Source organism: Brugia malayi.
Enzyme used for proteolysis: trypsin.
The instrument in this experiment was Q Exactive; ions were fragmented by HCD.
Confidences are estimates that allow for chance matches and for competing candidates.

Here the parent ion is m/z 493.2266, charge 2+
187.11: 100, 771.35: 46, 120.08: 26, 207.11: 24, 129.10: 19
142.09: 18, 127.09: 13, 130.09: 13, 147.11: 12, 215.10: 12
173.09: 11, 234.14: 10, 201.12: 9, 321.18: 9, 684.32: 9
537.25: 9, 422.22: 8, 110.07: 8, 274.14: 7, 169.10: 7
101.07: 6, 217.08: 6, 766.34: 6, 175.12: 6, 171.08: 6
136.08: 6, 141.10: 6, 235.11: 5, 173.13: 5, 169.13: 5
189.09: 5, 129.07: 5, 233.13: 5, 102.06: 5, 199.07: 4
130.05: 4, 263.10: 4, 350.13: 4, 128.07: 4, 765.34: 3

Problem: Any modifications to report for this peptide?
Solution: No modification to report.

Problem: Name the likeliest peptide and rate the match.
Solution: DVSFDTSSK 0.99

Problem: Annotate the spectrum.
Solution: 147.11 y1; 234.14 y2; 321.18 y3; 422.22 y4; 537.25 y5; 684.32 y6; 771.35 y7; 215.10 b2; 129.10 y1-H2O; 130.09 y1-NH3; 187.11 a2; 274.14 a3; 171.08 internal TS-H2O; 189.09 internal TS; 199.07 internal DT-H2O; 207.11 internal SF-CO; 217.08 internal DT; 235.11 internal SF; 263.10 internal FD; 350.13 internal SFD; 120.08 imm F

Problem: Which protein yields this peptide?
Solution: BMA-ZTF-4 (bma-ztf-4, A0A0J9XRS2), residues 50 to 58.

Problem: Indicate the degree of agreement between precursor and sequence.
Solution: The error is -1.4 ppm, given a calculated m/z of 493.2273.